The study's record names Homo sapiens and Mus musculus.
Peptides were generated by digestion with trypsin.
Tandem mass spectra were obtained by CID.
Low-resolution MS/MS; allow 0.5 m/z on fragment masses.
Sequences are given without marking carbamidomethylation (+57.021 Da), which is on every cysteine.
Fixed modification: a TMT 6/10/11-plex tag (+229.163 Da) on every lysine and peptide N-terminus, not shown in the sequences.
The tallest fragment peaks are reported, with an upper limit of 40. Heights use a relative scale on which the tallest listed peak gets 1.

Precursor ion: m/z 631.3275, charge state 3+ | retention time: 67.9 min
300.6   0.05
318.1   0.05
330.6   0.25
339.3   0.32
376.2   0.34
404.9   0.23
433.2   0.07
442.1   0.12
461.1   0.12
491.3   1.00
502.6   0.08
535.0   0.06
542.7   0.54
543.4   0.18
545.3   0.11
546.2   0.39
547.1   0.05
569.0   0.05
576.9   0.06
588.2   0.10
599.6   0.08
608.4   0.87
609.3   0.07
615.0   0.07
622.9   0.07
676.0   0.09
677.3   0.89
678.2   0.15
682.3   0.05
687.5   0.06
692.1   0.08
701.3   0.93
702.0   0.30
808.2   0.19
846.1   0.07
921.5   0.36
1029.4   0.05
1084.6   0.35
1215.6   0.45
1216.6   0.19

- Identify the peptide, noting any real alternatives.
  - IVSYNDYMWDK 99%

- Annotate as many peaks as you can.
  339.3 → y3++
376.2 → y1+
404.9 → y4++
442.1 → b2+
461.1 → b6++
491.3 → y2+
542.7 → b7++
608.4 → b8++
677.3 → y3+
678.2 → y3+ M+1
682.3 → y8++
701.3 → b9++
808.2 → y4+
921.5 → b6+
1084.6 → b7+
1215.6 → b8+
1216.6 → b8+ M+1

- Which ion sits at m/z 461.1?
  m/z: 461.1 | Ion: b6++ | Description: the first 6 residues (IVSYND), charge 2+

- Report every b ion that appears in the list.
  b2, b6, b7, b8 and b9.

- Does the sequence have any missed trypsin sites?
  Zero.

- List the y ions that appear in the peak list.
  y1, y2, y3, y4 and y8.